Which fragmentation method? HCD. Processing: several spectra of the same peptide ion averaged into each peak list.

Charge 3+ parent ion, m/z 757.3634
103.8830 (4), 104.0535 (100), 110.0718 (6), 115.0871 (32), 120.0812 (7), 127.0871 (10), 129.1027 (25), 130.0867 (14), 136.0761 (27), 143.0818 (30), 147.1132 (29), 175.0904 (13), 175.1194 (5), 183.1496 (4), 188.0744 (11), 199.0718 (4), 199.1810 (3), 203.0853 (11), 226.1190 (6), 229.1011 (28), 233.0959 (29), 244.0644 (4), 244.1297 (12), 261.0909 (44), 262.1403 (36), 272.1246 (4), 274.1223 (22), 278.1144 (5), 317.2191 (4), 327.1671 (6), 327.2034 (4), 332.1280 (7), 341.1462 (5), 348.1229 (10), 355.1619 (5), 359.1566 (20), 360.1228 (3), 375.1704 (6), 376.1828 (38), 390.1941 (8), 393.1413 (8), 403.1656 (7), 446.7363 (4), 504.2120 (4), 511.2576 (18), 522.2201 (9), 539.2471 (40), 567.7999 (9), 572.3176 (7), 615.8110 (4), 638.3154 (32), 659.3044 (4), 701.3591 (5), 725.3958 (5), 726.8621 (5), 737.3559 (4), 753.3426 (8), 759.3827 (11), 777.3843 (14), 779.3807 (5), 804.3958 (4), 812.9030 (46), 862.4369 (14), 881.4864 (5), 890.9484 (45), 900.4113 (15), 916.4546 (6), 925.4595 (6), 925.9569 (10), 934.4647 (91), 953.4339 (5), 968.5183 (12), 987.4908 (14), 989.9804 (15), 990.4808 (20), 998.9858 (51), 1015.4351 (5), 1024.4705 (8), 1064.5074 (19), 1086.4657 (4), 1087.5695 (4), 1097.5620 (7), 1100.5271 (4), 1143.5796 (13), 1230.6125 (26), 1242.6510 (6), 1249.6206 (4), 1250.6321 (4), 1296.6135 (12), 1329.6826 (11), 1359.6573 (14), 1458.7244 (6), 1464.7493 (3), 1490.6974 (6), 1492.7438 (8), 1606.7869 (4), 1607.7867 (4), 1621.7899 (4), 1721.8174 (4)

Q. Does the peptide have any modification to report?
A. No, there is none to report.

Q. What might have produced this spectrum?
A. AAMESGVATRPIADFDVYNDK
Estimated confidence: 99%

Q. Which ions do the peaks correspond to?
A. 147.1132 y1, 262.1403 y2, 376.1828 y3, 539.2471 y4, 638.3154 y5, 753.3426 y6, 900.4113 y7, 1015.4351 y8, 1086.4657 y9, 1296.6135 y11, 726.8621 y12^2, 777.3843 y13^2, 812.9030 y14^2, 862.4369 y15^2, 890.9484 y16^2, 934.4647 y17^2, 998.9858 y18^2, 1064.5074 y19^2, 143.0818 b2, 274.1223 b3, 403.1656 b4, 759.3827 b15^2, 129.1027 y1-H2O, 130.0867 y1-NH3, 244.1297 y2-H2O, 359.1566 y3-NH3, 522.2201 y4-NH3, 1606.7869 y14-H2O, 1607.7867 y14-NH3, 804.3958 y14-NH3^2, 925.4595 y17-H2O^2, 925.9569 y17-NH3^2, 989.9804 y18-H2O^2, 990.4808 y18-NH3^2, 115.0871 a2, 375.1704 a4, 175.0904 internal AM-CO, 203.0853 internal AM, 233.0959 internal ME-CO, 261.0909 internal ME, 278.1144 internal YN, 332.1280 internal AME, 348.1229 internal MES, 393.1413 internal YND, 659.3044 internal PIADFD, 104.0535 immonium M, 120.0812 immonium F, 136.0761 immonium Y

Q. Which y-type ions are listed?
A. y1, y2, y3, y4, y5, y6, y7, y8, y9, y11, y12, y13, y14, y15, y16, y17, y18 and y19.